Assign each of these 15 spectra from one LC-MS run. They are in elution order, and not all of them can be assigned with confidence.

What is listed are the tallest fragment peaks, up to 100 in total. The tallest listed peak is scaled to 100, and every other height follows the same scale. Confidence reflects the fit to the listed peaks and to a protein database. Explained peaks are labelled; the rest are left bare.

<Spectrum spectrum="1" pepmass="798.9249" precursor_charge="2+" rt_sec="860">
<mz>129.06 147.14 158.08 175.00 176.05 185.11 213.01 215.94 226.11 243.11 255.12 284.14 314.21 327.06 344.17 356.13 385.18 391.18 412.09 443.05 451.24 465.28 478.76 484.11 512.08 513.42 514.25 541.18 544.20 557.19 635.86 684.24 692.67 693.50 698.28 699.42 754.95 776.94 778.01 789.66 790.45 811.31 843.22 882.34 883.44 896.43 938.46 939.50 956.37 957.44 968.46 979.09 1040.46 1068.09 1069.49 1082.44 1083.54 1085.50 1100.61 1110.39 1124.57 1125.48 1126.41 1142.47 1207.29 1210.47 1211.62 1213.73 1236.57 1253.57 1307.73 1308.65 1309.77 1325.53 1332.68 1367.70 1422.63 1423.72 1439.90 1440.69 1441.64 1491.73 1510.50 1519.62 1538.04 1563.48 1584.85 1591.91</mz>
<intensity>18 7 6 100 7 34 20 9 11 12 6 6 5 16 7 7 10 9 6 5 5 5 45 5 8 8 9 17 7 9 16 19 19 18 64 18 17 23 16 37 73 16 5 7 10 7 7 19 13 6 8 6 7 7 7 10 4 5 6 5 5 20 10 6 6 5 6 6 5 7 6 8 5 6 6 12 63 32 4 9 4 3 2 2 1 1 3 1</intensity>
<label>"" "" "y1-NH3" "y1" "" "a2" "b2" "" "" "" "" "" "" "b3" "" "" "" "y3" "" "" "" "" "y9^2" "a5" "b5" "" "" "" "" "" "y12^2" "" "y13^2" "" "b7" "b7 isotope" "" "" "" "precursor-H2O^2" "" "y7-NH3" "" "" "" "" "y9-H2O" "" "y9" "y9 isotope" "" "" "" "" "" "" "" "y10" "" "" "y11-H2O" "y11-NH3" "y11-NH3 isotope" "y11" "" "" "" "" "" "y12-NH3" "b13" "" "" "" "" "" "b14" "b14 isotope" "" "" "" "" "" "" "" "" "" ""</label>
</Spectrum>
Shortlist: {"VINQGEGAIPARTDR": "confident, 99%"}
Monoisotopic mass: 1595.8380 Da; Precursor mass error: -1.7 ppm

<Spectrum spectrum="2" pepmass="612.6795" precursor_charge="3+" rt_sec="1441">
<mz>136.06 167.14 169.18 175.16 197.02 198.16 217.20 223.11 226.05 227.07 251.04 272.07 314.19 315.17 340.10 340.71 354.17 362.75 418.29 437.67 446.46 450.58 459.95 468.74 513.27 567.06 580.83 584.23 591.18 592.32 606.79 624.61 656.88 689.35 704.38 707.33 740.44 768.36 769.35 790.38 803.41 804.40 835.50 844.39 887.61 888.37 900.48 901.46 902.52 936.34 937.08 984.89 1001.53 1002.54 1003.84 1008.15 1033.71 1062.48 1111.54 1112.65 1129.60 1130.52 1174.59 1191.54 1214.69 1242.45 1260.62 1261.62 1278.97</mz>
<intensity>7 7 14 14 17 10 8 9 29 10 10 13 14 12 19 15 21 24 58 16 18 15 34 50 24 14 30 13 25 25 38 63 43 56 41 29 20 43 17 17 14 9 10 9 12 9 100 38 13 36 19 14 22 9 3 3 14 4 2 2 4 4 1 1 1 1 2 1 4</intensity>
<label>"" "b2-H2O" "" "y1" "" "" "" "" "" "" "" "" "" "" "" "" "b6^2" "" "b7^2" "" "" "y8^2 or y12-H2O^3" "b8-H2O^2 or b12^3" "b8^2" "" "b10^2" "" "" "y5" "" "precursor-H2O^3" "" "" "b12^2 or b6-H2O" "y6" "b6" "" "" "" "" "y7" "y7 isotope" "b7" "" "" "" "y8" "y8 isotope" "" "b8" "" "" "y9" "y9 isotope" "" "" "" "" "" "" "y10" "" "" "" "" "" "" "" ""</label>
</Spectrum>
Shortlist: {"ALRQTHQTPVIMLTAR": "confident, 99%"}
Monoisotopic mass: 1835.0200 Da; Precursor mass error: -1.8 ppm

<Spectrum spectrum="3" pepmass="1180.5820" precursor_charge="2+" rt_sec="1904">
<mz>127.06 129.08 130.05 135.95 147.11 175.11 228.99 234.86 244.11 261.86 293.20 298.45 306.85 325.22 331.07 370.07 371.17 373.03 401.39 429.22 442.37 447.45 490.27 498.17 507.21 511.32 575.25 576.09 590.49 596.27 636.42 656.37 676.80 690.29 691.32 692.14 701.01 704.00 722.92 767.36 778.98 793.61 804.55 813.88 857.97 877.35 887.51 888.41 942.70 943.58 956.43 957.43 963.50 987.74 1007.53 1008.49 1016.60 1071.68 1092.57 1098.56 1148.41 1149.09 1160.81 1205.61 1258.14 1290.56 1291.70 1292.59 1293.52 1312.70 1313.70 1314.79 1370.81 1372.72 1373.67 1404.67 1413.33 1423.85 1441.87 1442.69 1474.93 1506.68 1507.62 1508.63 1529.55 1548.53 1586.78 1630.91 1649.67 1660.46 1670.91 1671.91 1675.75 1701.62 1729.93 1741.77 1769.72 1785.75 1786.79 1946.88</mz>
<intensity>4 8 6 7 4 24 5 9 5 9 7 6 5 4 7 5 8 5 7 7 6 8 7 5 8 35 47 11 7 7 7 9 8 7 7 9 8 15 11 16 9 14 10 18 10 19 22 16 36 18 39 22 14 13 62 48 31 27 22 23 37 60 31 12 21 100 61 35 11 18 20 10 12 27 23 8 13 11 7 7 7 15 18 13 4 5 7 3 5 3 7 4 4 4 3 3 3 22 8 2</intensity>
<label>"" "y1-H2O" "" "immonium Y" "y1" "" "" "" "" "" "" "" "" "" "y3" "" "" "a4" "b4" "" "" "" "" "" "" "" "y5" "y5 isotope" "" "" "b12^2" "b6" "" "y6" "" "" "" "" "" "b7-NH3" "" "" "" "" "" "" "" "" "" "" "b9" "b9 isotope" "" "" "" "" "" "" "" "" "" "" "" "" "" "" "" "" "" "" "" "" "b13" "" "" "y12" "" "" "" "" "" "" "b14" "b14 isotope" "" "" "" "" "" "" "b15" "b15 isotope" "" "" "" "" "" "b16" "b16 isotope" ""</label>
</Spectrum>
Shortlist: {"IETGVRQGDEVSVHYDPM(ox)IAK": "probable, 90%"}
Monoisotopic mass: 2359.1478 Da; Precursor mass error: +0.7 ppm; From protein: Methylcrotonoyl-CoA carboxylase subunit alpha, mitochondrial (Mccc1, Q99MR8)

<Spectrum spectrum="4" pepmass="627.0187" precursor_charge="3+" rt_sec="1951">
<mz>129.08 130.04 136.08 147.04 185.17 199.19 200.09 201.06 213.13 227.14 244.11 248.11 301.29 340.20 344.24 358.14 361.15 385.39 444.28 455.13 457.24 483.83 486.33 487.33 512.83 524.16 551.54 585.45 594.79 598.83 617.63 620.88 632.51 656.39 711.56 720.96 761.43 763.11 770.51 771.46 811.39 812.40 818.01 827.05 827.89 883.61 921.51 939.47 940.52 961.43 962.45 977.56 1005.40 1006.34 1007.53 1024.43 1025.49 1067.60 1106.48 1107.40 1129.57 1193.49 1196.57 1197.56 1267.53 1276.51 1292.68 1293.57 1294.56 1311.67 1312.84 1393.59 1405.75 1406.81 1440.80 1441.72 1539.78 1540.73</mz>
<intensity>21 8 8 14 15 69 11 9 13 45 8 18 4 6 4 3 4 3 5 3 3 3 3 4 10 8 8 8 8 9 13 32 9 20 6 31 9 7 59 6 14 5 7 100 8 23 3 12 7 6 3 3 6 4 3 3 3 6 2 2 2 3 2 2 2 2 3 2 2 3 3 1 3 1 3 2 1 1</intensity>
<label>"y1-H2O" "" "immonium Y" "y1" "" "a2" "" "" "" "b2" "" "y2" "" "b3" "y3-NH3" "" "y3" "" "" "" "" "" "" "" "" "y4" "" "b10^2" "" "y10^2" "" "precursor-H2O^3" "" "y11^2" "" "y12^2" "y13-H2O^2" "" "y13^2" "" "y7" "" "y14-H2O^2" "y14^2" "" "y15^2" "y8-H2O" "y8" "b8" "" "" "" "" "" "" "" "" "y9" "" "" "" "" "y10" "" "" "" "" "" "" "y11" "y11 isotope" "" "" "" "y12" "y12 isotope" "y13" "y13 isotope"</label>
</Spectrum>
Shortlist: {"LLIVEDEKKTGEYLTK": "likely, 75%", "ILIVEDEKKTGEYLTK": "unlikely, 25%"}
These differ only by I and L, which have the same mass.

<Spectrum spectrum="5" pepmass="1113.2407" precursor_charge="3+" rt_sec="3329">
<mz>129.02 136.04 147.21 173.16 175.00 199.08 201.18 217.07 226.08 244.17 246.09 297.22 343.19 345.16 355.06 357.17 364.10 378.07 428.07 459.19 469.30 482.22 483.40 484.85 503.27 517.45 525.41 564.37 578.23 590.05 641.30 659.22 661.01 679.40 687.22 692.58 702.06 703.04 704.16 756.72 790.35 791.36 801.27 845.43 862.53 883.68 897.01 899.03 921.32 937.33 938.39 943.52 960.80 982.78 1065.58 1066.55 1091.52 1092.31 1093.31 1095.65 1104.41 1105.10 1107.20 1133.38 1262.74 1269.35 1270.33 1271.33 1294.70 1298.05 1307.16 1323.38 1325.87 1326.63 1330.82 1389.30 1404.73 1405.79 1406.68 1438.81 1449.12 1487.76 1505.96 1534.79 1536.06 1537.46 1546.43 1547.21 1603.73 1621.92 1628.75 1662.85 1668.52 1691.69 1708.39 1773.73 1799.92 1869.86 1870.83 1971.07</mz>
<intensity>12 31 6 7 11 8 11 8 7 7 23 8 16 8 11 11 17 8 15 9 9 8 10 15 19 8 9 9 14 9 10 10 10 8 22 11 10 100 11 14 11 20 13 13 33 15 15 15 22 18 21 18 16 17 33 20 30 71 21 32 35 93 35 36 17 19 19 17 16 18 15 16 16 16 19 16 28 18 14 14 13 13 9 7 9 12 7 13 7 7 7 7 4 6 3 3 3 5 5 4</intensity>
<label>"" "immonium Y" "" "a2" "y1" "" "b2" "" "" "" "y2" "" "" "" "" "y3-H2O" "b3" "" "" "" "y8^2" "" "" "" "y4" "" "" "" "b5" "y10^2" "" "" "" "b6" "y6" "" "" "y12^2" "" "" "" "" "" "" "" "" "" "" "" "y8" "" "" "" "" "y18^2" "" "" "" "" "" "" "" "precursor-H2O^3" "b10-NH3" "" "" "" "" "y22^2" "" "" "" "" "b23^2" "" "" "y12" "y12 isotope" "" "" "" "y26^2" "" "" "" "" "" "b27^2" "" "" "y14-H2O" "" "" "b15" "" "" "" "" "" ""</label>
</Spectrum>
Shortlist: {"SLYVDTAPM(ox)RGQIQDIEPEQIHLAIKEAR": "confident, 99%"}
Monoisotopic mass: 3336.7136 Da; Precursor mass error: -4.0 ppm

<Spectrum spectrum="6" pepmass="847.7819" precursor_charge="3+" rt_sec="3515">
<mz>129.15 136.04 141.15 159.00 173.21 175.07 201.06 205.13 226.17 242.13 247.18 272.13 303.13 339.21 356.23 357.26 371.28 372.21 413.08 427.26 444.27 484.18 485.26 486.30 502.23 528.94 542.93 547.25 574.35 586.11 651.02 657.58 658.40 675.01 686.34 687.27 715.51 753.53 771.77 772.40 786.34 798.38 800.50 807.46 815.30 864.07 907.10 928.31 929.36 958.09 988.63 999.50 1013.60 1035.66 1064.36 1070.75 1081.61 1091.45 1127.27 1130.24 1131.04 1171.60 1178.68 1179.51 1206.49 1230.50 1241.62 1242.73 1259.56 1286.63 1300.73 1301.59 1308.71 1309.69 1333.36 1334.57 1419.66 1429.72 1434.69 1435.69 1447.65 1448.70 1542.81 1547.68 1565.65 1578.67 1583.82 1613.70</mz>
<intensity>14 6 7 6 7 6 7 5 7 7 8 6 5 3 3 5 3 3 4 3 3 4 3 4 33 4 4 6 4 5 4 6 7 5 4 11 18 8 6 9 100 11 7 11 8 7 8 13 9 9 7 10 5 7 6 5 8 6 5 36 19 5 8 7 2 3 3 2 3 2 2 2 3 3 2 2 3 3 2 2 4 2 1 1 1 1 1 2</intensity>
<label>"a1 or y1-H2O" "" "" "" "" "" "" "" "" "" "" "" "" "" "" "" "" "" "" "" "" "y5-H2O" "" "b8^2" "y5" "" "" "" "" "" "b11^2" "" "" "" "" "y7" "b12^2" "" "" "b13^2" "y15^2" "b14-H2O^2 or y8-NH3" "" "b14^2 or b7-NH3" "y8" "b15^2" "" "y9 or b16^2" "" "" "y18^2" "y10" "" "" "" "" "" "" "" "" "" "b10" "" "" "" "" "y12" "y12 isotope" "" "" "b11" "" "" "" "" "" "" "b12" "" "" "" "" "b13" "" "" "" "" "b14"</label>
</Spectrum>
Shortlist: {"RKLPAEEFLSEELALQGQPGNSK": "confident, 99%"}
Monoisotopic mass: 2540.3235 Da; Precursor mass error: +0.2 ppm; From protein: Zinc finger and BTB domain containing 39 (Zbtb39, Q6PDK0)

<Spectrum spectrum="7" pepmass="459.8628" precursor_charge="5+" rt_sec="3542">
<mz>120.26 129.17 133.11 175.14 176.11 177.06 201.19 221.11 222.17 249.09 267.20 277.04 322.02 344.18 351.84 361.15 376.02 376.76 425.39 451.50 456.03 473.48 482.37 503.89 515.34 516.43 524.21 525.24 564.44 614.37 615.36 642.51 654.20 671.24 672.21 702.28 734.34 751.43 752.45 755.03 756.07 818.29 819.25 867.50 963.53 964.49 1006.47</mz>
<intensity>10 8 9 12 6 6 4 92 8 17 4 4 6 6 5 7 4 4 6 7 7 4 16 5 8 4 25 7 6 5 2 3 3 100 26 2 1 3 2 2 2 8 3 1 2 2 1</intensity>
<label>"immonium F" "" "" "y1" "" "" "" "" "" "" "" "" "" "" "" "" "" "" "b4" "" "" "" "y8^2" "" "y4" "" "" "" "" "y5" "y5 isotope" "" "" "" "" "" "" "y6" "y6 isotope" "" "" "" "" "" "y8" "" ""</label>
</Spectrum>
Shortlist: {"VPEVKYIFELNPDHVLVKR": "probable, 90%"}
Monoisotopic mass: 2294.2787 Da; Precursor mass error: -0.5 ppm

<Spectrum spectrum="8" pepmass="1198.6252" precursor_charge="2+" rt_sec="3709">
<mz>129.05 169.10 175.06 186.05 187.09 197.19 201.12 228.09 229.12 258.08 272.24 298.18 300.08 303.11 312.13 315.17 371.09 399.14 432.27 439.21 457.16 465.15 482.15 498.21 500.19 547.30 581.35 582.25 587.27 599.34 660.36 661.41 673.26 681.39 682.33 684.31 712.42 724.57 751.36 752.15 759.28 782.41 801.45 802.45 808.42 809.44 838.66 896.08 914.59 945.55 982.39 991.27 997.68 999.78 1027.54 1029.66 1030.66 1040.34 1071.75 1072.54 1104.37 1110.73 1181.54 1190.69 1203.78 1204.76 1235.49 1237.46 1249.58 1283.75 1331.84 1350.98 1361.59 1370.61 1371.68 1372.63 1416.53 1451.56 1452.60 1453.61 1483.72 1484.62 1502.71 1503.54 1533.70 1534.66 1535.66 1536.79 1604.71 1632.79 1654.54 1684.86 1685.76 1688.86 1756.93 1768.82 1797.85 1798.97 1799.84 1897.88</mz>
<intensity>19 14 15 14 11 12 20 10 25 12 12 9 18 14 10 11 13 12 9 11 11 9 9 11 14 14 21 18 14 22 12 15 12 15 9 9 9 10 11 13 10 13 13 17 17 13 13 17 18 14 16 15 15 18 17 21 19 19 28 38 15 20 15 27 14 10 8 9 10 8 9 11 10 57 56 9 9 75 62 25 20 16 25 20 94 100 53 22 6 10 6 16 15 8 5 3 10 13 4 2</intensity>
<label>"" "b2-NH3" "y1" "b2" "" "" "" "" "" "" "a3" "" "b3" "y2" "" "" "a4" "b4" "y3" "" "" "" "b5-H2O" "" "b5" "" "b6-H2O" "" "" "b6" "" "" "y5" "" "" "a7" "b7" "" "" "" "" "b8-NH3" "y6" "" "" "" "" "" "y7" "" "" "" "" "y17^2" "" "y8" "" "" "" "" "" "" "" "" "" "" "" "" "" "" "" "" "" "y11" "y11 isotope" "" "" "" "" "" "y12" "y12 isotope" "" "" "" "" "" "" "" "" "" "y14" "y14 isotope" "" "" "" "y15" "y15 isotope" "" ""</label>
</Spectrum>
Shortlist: {"GQNVTVISNLPEDDIKQLEQR": "confident, 99%"}
Monoisotopic mass: 2395.2343 Da; Precursor mass error: +0.6 ppm

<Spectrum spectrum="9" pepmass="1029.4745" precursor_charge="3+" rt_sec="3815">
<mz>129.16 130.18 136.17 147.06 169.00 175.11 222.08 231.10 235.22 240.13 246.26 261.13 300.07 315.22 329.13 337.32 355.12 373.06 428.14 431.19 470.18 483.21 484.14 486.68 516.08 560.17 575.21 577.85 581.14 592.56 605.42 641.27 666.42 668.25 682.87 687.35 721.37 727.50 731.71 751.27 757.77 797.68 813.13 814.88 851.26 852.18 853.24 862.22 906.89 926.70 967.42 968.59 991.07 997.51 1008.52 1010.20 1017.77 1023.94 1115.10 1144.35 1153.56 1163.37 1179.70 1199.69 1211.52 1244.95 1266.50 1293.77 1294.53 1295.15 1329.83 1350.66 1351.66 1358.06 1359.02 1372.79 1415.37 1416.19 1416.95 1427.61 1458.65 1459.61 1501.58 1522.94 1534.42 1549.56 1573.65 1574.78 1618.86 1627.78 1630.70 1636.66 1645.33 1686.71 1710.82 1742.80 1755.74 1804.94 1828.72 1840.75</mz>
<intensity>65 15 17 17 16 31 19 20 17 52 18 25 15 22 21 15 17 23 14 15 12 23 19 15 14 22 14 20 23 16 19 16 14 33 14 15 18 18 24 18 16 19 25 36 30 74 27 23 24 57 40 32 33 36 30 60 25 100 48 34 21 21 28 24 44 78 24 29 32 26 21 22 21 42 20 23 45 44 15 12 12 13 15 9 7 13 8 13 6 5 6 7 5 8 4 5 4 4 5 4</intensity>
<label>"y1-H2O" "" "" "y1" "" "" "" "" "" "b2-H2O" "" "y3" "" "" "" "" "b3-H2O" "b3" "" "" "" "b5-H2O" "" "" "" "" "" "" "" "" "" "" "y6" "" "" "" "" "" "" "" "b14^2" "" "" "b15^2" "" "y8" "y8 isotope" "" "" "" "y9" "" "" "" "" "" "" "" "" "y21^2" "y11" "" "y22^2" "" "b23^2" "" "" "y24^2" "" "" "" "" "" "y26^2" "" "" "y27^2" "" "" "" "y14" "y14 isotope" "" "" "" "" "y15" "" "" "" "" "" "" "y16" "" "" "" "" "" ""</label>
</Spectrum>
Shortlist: {"EKDGAVEAEDRVTIDFTGSVDGEEFEGGK": "confident, 99%"}
Monoisotopic mass: 3085.4000 Da; Precursor mass error: +0.5 ppm

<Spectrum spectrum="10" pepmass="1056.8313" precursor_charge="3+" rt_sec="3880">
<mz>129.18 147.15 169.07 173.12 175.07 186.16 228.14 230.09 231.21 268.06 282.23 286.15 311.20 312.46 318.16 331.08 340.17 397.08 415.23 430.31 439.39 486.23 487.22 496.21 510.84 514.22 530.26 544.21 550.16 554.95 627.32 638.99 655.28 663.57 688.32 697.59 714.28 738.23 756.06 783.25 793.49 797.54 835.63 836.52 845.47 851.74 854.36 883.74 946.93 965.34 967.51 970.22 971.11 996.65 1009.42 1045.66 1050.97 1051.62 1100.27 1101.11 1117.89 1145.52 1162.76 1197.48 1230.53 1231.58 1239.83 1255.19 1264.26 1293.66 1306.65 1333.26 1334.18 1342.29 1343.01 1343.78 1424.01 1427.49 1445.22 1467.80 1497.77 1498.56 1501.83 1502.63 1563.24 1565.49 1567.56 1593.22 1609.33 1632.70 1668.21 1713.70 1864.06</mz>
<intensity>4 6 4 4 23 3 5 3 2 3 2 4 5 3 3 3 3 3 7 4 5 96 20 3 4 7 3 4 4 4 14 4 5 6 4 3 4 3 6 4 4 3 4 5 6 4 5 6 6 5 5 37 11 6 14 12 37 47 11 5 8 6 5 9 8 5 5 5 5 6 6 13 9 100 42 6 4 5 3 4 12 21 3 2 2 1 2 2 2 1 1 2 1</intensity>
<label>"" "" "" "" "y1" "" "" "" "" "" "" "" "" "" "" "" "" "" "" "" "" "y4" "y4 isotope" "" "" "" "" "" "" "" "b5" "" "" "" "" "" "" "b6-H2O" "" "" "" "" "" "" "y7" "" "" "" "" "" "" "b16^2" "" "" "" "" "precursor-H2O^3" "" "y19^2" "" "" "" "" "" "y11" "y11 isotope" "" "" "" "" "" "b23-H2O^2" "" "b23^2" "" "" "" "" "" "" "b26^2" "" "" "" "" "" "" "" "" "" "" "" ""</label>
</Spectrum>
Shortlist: {"NQLRDEVDRTVTHMQDEAANFPDPVDR": "probable, 90%"}
Monoisotopic mass: 3167.4690 Da; Precursor mass error: +1.0 ppm

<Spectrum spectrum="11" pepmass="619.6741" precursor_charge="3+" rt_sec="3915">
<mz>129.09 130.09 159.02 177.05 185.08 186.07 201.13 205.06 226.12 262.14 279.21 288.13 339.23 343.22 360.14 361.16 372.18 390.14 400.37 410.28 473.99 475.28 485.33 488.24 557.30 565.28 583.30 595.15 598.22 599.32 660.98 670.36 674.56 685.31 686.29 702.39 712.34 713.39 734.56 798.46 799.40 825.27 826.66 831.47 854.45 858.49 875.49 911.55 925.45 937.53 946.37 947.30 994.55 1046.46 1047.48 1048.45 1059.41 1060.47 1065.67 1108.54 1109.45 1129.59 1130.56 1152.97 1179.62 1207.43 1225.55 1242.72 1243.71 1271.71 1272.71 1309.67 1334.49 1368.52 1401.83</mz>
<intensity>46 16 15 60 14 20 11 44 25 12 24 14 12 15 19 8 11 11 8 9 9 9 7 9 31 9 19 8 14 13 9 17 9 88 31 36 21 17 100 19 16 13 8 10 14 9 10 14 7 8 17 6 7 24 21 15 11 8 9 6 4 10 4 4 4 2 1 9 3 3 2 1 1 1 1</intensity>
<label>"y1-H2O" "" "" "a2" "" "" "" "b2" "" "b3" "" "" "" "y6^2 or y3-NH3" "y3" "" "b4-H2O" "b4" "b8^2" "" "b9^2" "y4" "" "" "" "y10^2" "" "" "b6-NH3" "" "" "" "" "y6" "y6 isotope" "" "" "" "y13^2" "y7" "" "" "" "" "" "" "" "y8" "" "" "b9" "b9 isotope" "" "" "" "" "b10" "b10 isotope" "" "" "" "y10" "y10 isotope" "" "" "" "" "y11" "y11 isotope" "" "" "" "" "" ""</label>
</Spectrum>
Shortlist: {"GFGQPQLAM(ox)ILPLDGRK": "confident, 99%"}
Monoisotopic mass: 1855.9978 Da; Precursor mass error: +1.4 ppm

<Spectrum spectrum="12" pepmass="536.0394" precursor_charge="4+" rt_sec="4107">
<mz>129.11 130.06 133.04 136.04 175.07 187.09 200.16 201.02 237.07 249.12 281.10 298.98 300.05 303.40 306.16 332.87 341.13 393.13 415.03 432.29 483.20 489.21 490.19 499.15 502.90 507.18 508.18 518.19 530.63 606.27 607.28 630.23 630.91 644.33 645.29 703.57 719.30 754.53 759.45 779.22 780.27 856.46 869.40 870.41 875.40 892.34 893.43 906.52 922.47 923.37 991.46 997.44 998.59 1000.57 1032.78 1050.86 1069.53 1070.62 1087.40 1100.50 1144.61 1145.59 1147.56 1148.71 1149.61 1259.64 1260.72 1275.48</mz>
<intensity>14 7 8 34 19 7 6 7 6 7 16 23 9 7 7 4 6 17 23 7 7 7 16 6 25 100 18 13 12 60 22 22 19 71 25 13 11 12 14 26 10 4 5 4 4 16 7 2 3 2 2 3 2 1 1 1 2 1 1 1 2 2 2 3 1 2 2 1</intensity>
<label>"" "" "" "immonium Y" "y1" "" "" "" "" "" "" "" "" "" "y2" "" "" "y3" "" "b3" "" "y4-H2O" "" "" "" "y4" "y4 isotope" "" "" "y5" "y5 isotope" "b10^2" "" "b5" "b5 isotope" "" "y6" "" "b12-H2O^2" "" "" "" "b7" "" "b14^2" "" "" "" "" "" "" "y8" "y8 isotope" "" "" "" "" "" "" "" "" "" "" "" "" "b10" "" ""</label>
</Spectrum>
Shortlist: {"QFRLVPKQFDYLVNSMR": "confident, 99%"}
Monoisotopic mass: 2140.1252 Da; Precursor mass error: +1.6 ppm

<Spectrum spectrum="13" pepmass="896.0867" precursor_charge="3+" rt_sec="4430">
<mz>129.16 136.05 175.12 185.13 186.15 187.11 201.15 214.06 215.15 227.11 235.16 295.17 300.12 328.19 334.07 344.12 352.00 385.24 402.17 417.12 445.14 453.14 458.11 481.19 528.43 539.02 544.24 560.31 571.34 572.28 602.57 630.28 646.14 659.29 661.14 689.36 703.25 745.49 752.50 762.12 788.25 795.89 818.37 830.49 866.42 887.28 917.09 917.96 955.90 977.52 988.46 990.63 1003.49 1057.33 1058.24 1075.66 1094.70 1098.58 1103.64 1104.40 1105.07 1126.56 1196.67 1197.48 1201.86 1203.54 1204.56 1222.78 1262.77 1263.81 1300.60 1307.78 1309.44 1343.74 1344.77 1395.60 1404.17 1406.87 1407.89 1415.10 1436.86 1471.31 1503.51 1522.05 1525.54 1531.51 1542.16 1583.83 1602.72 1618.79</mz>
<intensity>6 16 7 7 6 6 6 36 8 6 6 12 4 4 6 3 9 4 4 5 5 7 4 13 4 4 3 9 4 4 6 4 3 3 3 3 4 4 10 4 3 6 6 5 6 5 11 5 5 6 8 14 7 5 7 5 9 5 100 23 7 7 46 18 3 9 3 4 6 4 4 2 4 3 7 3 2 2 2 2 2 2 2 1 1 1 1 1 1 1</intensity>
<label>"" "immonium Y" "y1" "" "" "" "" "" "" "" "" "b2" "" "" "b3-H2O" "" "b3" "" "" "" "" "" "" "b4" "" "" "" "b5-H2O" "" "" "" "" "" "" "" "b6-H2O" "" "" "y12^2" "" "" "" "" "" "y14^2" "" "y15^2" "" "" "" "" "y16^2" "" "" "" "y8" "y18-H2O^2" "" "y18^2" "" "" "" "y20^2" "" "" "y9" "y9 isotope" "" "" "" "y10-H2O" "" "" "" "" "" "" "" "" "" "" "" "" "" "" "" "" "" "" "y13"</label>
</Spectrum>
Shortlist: {"FM(ox)GEPEFTIDNADQYPEILRER": "confident, 99%"}
Monoisotopic mass: 2685.2381 Da; Precursor mass error: +0.1 ppm

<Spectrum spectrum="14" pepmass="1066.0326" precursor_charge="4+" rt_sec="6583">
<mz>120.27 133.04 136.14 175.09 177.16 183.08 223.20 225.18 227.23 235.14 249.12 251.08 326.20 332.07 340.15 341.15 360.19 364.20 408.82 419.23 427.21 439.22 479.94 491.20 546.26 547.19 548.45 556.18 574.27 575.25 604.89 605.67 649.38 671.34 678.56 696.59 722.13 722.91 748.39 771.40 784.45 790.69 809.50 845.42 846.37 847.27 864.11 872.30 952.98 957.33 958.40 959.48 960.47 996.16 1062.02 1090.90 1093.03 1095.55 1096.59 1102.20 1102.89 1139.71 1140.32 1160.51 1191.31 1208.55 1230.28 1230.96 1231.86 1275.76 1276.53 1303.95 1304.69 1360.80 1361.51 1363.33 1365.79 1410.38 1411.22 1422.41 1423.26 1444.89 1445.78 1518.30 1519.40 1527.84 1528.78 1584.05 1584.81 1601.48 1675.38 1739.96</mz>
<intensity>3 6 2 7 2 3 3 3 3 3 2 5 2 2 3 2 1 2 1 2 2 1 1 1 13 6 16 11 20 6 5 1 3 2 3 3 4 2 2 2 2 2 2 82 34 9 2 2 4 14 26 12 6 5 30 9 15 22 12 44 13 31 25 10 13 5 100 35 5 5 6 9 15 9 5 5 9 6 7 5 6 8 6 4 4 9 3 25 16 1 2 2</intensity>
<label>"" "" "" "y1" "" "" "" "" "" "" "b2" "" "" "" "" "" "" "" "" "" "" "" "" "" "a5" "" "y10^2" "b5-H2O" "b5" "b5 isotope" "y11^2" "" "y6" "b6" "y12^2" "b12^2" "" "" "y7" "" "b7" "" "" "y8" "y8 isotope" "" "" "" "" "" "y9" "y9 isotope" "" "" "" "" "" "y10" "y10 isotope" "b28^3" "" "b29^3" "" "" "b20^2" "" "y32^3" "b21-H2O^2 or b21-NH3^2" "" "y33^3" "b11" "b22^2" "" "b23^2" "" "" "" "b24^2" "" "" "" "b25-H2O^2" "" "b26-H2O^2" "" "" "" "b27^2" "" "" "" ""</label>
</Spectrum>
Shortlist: {"FTTSHPIEFTDDIIEVYRDTPELVSFLHLPVQSGSDR": "confident, 99%"}
Monoisotopic mass: 4260.1015 Da; Precursor mass error: -0.1 ppm

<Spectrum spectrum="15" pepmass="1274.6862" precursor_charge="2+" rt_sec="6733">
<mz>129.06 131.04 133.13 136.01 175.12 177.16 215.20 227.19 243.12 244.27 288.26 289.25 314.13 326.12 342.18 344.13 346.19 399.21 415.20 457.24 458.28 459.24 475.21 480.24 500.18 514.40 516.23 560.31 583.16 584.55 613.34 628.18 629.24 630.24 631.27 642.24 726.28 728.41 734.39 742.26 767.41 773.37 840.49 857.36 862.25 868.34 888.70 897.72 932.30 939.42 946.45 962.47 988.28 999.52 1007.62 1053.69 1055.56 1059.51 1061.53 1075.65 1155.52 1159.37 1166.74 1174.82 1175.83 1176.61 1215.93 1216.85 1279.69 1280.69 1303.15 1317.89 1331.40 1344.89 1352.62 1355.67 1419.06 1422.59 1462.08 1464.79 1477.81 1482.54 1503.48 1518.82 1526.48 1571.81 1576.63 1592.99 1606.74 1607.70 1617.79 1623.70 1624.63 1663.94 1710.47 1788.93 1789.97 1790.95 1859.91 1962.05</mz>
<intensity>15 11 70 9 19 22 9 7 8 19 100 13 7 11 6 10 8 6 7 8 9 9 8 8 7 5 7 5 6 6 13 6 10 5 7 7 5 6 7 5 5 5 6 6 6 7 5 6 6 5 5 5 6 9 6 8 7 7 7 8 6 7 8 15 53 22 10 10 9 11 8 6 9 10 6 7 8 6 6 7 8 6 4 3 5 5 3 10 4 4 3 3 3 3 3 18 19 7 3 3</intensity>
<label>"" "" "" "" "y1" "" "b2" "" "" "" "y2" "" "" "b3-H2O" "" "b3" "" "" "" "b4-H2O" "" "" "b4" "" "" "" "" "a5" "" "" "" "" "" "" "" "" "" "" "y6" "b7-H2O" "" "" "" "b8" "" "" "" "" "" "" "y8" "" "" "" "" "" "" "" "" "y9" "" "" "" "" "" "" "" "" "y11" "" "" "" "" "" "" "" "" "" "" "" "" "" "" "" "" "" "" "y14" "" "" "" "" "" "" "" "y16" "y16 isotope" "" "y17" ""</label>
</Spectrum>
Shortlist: {"LTEMITAPVEALGFELVGIEFIR": "confident, 99%"}
Monoisotopic mass: 2547.3658 Da; Precursor mass error: -3.1 ppm

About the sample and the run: Protease used: trypsin. Acquired on Orbitrap Fusion with HCD. The fragment scans are low resolution (about ±0.5 m/z).